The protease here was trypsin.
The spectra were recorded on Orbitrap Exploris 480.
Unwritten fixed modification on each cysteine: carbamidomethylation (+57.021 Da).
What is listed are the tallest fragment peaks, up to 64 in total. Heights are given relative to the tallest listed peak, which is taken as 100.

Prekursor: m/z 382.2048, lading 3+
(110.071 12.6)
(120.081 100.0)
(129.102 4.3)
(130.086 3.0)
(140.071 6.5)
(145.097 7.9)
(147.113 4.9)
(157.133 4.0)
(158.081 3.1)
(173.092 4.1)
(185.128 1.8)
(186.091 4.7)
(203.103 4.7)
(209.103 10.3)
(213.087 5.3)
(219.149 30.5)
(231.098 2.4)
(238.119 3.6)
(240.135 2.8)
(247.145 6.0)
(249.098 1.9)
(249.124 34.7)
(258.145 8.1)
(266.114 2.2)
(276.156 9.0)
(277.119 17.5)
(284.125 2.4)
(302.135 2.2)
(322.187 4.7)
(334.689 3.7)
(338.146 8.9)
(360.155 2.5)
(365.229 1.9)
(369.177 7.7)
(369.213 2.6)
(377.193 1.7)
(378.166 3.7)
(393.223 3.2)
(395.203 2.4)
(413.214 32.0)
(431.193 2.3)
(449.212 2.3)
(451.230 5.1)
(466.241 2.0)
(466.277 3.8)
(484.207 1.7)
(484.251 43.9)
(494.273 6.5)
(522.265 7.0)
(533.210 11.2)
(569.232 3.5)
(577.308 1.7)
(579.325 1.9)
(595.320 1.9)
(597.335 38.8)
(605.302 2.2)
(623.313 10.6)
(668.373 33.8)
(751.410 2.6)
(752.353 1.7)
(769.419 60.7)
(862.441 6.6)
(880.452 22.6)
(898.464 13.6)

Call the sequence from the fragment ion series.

Taking the precursor at m/z 382.2048 with its charge of 3+, we get a neutral mass of 1143.593 Da.

y series, reading in from the C-terminus, initial value water plus a proton (19.018):
y1 147.113: +128.095 = K
y2 276.156: +129.043 = E
y3 413.214: +137.058 = H
y4 484.251: +71.037 = A
y5 597.335: +113.084 = L/I
y6 668.373: +71.038 = A
y7 769.419: +101.046 = T
y8 898.464: +129.045 = E
From: last y ion; to: whole peptide (MH+); difference: 246.14 = a gap that fits F + V (order open)

That gives [246.14]ETALAHEK; these steps do not settle the rest. L is written for L/I.

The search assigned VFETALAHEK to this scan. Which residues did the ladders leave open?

246.14: VF, 246.137 by calculation
Calculated mass 1143.592 Da; observed 1143.593 Da.

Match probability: 0.99
Peak labels:
ion	m/z
y1	147.113
y2	276.156
y3	413.214
y4	484.251
y5	597.335
y6	668.373
y6^2	334.689
y7	769.419
y8	898.464
b2	247.145
y1-18	129.102
y1-17	130.086
y2-18	258.145
y3-18	395.203
y4-18	466.241
y5-18	579.325
y7-18	751.410
y8-18	880.452
a2	219.149
internal-TA-28	145.097
internal-AL-28	157.133
internal-TA	173.092
internal-AL	185.128
internal-ET-28	203.103
internal-AH	209.103
internal-ET-18	213.087
internal-ET	231.098
internal-FE-28	249.124
internal-FE	277.119
internal-ETA-18	284.125
internal-ETA	302.135
internal-LAH	322.187
internal-AHE	338.146
internal-FET-18	360.155
internal-FET	378.166
internal-ALAH	393.223
internal-LAHE	451.230
immonium H	110.071
immonium F	120.081